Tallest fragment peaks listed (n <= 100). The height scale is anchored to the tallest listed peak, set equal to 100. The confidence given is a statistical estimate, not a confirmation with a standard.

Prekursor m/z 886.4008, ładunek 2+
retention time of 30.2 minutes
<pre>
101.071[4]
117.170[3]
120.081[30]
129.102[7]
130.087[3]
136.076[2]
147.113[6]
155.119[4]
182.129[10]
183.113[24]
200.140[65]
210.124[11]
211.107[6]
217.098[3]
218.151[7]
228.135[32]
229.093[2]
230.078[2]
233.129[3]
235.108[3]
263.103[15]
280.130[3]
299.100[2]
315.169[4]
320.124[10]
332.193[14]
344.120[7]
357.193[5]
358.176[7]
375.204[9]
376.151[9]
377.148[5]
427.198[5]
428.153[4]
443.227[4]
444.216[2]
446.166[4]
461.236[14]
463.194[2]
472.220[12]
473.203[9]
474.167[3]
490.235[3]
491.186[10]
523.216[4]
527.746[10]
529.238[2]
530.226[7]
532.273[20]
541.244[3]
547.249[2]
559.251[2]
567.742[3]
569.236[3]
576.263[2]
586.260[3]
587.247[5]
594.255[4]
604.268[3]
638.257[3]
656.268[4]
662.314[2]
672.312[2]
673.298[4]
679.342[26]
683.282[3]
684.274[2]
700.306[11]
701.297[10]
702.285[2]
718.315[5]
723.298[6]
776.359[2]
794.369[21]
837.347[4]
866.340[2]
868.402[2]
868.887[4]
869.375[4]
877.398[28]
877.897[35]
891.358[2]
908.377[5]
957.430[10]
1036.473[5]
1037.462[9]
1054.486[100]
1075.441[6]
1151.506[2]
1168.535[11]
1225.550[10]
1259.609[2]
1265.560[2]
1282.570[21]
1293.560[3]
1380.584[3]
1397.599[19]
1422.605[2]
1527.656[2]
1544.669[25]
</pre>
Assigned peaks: 147.113 [y1], 218.151 [y2], 332.193 [y3], 461.236 [y4], 532.273 [y5], 679.342 [y6], 794.369 [y7], 957.430 [y8], 1054.486 [y9], 527.746 [y9++], 1168.535 [y10], 1225.550 [y11], 1282.570 [y12], 1397.599 [y13], 1544.669 [y14], 228.135 [b2], 375.204 [b3], 490.235 [b4], 547.249 [b5], 604.268 [b6], 718.315 [b7], 129.102 [y1-H2O], 130.087 [y1-NH3], 315.169 [y3-NH3], 443.227 [y4-H2O], 662.314 [y6-NH3], 776.359 [y7-H2O], 1036.473 [y9-H2O], 1037.462 [y9-NH3], 1151.506 [y10-NH3], 1380.584 [y13-NH3], 210.124 [b2-H2O], 211.107 [b2-NH3], 357.193 [b3-H2O], 358.176 [b3-NH3], 472.220 [b4-H2O], 473.203 [b4-NH3], 529.238 [b5-H2O], 530.226 [b5-NH3], 586.260 [b6-H2O], 587.247 [b6-NH3], 700.306 [b7-H2O], 701.297 [b7-NH3], 1075.441 [b10-H2O], 1293.560 [b12-H2O], 1422.605 [b13-H2O], 101.071 [a1], 200.140 [a2], 877.398 [prec-H2O++], 229.093 [int. GGN], 230.078 [int. DGG], 235.108 [int. FD-CO], 263.103 [int. FD], 320.124 [int. FDG], 344.120 [int. DGGN], 376.151 [int. PYD], 377.148 [int. FDGG], 523.216 [int. PYDF], 594.255 [int. PYDFA], 723.298 [int. PYDFAE], 120.081 [immonium F], 136.076 [immonium Y], 877.897 [prec-H2O++ iso1]
Top candidate: QVFDGGNPYDFAENAK 0.99
Chemical formula: C79H110N20O27
Calculated mass: 1770.7849 Da
Matched intensity: 84%
Bonds covered: 14 of 15
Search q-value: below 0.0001
From protein: Xylose isomerase domain-containing protein TIM barrel (Celly_1666, F0RAT4)
Residues: 63-78
Organism: Cellulophaga lytica
Measured neutral mass: 1770.787 Da
Order taken from the database: Q1-V2

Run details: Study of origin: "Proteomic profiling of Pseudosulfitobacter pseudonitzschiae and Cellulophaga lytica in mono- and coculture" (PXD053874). The study's record names Cellulophaga lytica and Pseudosulfitobacter pseudonitzschiae. Experimental condition: material: cells from agar colonies; medium: RMAR agar (1.2% agar). Peptides were produced with trypsin as the protease. Mass spectrometer: Orbitrap Exploris 480. Fragmentation method: HCD.